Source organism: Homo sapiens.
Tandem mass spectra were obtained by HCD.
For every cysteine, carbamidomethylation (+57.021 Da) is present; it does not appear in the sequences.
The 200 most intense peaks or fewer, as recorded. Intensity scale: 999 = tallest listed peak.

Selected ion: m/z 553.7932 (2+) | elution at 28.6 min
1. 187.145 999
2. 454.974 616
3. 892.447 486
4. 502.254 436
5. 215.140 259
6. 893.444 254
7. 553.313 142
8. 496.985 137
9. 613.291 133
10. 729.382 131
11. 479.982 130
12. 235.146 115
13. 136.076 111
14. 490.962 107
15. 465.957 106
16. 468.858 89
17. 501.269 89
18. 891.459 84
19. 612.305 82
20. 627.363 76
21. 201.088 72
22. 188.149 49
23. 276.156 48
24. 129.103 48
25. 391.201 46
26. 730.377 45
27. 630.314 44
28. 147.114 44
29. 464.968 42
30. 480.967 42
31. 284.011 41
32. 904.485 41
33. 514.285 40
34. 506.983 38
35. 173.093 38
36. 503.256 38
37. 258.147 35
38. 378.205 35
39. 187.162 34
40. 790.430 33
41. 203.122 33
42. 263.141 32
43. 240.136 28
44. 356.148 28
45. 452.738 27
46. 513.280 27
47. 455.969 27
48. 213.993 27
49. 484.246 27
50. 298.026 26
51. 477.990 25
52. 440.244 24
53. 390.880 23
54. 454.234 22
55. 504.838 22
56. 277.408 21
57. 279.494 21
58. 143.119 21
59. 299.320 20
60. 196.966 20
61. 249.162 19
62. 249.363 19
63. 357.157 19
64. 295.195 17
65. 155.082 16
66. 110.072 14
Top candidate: TIYVQPEQ[+0.9840]K
Match confidence: 0.99
Runners-up: n/a
PTMs: deamidation on Q8; Calculated monoisotopic mass: 1105.5655 Da; Share of listed intensity explained: 58%; Organism: Homo sapiens; Measured neutral mass: 1105.572 Da
Explained peaks: 187.145 a2+, 892.447 y7+, 502.254 y4+, 215.140 b2+, 893.444 y7+ 13C, 613.291 y5-NH3+, 729.382 y6+, 235.146 internal YV-CO, 136.076 Y immonium, 612.305 y5-H2O+, 188.149 a2+ 13C, 276.156 y2+, 129.103 y1-H2O+, 391.201 internal YVQ, 630.314 y5+, 147.114 y1+, 503.256 y4+ 13C, 258.147 y2-H2O+, 378.205 b3+, 263.141 internal YV, 356.148 internal PEQ[+0.9840], 484.246 y4-H2O+, 454.234 internal VQPE